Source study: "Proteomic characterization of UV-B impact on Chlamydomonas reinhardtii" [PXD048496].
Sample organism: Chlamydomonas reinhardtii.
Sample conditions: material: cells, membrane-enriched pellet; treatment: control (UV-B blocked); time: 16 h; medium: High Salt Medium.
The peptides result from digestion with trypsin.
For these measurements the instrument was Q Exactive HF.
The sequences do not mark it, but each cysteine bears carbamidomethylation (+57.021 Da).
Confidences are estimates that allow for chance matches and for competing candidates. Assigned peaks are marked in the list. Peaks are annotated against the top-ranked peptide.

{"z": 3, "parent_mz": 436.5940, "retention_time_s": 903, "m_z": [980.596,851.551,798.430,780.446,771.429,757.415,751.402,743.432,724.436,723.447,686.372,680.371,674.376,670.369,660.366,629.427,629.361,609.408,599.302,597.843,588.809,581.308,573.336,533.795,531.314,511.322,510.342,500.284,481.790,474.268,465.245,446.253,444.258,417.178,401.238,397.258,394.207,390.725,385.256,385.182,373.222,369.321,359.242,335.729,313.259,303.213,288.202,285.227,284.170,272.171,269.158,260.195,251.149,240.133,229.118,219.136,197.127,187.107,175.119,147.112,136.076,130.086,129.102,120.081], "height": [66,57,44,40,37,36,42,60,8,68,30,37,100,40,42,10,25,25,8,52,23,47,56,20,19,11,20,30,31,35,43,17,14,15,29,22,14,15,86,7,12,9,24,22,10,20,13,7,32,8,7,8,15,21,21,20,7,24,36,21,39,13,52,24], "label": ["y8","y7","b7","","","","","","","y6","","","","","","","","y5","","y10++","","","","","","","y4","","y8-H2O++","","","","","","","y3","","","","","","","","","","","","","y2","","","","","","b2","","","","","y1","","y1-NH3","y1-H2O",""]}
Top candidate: IDVEKNVILHK
Reliability: 0.99
Modifications: none
Elemental formula: C59H102N16O17
Calculated monoisotopic mass: 1306.7609 Da
Share of listed intensity explained: 28%
Bonds covered: 10 of 10
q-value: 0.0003
Protein: 4-hydroxy-3-methylbut-2-enyl diphosphate reductase (CHLRE_08g372950v5, A8JEV9)
Location: 388-398
Protein's organism: Chlamydomonas reinhardtii
Measured neutral mass: 1306.760 Da